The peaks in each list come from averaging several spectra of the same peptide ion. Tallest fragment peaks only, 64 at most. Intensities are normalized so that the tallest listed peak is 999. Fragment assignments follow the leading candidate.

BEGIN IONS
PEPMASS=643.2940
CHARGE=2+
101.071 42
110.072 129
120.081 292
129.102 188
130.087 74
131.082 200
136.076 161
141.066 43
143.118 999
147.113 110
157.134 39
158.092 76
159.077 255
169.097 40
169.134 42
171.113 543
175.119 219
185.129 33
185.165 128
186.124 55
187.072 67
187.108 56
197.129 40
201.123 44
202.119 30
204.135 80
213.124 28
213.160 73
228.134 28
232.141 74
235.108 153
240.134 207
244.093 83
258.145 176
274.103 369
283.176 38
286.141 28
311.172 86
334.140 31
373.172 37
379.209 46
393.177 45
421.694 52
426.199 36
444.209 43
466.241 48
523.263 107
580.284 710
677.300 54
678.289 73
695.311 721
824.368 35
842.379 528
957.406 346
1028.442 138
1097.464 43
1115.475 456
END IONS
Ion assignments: 175.119 y1+ +R | 232.141 y2+ +G | 379.209 y3+ +F | 466.241 y4+ +S | 523.263 y5+ +G | 580.284 y6+ +G | 695.311 y7+ +N[Deamidated] | 842.379 y8+ +F | 421.694 y8++ | 957.406 y9+ +D | 1028.442 y10+ +A | 1115.475 y11+ +S | 171.113 b2+ +AV | 258.145 b3+ +S | 444.209 b5+ +AD | 158.092 y1-NH3+ | 677.300 y7-H2O+ | 678.289 y7-NH3+ | 824.368 y8-H2O+ | 1097.464 y11-H2O+ | 240.134 b3-H2O+ | 311.172 b4-H2O+ | 426.199 b5-H2O+ | 143.118 a2+ | 131.082 internal SA-CO | 141.066 internal SA-H2O | 159.077 internal SA | 169.097 internal VS-H2O | 187.072 internal AD | 187.108 internal VS | 235.108 internal SF | 274.103 internal SAD | 334.140 internal ADF | 373.172 internal VSAD | 120.081 F immonium
Rank 1: AVSADFN[Deamidated]GGSFGR (firm, 99%)
Chemical formula: C55H80N16O20; Bond coverage: 11 of 12; Residues the ladder does not order: A1-V2

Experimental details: The material is from Escherichia coli. Dissociation method: HCD.